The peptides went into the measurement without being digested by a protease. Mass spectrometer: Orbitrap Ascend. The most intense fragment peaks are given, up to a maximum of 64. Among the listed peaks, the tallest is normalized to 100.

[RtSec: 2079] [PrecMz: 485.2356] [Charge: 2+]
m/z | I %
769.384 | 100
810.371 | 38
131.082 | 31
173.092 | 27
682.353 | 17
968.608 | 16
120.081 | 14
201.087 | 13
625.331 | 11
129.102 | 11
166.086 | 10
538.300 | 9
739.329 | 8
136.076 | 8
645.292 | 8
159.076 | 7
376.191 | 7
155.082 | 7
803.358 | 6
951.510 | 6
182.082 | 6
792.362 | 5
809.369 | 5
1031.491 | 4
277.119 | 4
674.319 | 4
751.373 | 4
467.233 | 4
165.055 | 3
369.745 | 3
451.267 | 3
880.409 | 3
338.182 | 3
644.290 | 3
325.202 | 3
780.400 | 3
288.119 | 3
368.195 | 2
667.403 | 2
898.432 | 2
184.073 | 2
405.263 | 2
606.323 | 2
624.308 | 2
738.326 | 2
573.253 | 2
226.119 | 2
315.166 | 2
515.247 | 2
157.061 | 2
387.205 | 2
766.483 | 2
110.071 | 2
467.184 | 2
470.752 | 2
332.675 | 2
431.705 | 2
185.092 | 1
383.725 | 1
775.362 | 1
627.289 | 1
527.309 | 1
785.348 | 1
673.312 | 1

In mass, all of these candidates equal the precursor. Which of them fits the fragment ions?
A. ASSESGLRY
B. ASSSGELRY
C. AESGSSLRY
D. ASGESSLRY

Final answer: C, AESGSSLRY.

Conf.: 0.99
Peak annotations: y_7 (769.38); a_2 (173.09); y_6 (682.35); b_2 (201.09); y_5 (625.33); y_4 (538.30); immonium Y (136.08); y_7-H2O 2+ (376.19); y_1 (182.08); y_7-H2O (751.37); y_3 (451.27); y_8-H2O (880.41); y_2 (338.18); b_3 (288.12); y_8 (898.43); y_6-H2O 2+ (332.68)